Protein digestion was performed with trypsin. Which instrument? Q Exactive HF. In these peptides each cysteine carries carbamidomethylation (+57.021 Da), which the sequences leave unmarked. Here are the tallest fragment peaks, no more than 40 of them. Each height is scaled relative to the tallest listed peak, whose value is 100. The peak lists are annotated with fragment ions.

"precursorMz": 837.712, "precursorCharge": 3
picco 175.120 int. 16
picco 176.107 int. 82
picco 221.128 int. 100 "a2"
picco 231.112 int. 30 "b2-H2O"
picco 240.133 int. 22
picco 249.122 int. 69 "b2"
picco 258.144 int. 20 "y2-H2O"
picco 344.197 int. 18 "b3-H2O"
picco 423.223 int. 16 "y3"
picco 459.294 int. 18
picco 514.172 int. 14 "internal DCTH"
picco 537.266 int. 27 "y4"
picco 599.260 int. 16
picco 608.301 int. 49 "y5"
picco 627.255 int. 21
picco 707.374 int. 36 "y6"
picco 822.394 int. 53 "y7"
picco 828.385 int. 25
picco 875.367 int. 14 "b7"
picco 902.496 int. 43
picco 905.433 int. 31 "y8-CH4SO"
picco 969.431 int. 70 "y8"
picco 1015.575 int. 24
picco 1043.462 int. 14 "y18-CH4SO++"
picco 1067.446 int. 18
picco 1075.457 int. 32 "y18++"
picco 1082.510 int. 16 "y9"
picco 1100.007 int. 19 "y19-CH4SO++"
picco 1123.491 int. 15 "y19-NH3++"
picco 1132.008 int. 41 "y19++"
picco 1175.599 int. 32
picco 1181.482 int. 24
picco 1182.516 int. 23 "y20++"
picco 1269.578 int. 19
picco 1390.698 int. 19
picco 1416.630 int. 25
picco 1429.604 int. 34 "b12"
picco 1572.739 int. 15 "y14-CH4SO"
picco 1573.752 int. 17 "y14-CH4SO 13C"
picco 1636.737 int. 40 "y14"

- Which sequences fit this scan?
  FTIDCTHPVEDNIM(ox)DVANFEK, confident
Apparently also in the isolation window: AVLSQCISDLQALQK, charge 2, m/z 837.45; its peaks: 902.496 y8 | 1015.575 y9 | 1175.599 y10 | 1390.698 y12